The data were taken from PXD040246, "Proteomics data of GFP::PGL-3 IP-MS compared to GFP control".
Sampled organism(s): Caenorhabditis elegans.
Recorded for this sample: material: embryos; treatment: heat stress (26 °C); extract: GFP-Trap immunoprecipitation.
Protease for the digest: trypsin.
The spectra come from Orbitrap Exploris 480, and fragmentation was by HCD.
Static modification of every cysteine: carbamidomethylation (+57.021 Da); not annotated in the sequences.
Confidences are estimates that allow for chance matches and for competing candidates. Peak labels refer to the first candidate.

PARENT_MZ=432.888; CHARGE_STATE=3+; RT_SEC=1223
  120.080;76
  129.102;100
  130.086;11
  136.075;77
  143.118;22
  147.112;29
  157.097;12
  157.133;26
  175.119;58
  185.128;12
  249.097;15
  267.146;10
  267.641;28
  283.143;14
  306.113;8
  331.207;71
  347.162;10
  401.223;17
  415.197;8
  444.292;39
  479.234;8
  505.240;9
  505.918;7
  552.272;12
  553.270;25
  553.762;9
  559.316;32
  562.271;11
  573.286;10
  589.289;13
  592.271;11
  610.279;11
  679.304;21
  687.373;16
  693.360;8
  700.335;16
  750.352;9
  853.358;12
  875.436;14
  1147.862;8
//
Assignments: a2+ at 129.102, b2+ at 157.097, y1+ at 175.119, b3-H2O+ at 267.146, y3+ at 331.207, y4+ at 444.292, b5+ at 479.234, y5+ at 559.316, y10-NH3++ at 562.271, b6+ at 610.279, y6+ at 687.373, b8+ at 853.358, y8+ at 875.436
Proposed peptides: {"GVQHGMQDIGVR": "99%"}
Chemical formula: C53H89N19O17S
Theoretical neutral mass: 1295.6405 Da
Explained intensity: 44%
Cleavages seen: 8 of 11
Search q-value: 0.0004
Observed mass: 1295.642 Da